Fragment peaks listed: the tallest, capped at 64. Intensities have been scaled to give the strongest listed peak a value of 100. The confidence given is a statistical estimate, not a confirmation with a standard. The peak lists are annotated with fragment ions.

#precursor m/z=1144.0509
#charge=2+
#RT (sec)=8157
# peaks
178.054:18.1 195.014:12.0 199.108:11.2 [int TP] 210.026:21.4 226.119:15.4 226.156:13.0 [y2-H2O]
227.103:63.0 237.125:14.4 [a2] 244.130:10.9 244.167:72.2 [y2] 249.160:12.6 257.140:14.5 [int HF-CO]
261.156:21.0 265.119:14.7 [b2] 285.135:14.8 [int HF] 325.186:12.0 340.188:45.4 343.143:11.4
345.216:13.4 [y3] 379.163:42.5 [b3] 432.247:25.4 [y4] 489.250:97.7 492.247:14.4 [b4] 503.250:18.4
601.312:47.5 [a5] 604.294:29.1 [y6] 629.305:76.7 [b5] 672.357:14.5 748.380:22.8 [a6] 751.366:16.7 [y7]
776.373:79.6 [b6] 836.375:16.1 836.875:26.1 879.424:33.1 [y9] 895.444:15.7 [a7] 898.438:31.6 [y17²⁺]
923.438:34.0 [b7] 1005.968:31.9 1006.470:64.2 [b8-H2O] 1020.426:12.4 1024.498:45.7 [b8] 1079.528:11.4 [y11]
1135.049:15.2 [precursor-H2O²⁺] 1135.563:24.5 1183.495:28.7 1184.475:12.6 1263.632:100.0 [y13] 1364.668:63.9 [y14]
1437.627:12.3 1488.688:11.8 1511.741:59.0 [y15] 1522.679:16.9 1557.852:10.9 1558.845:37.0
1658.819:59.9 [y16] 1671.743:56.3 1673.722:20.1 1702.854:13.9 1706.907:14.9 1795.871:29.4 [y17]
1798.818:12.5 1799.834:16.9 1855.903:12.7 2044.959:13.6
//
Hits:
1) TYNLHFFTPSSIGAFGDSTPK - very strong
Molecular formula: C106H151N25O32 | Intensity explained: 58% | Backbone bonds with an ion: 14 of 20 | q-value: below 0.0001 | Protein: Uncharacterized epimerase/dehydratase SAV0553 (SAV0553, Q99W56) | Measured neutral mass: 2286.087 Da

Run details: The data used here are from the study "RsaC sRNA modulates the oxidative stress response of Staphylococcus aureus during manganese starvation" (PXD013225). The sample material stems from Staphylococcus aureus. Enzyme: trypsin.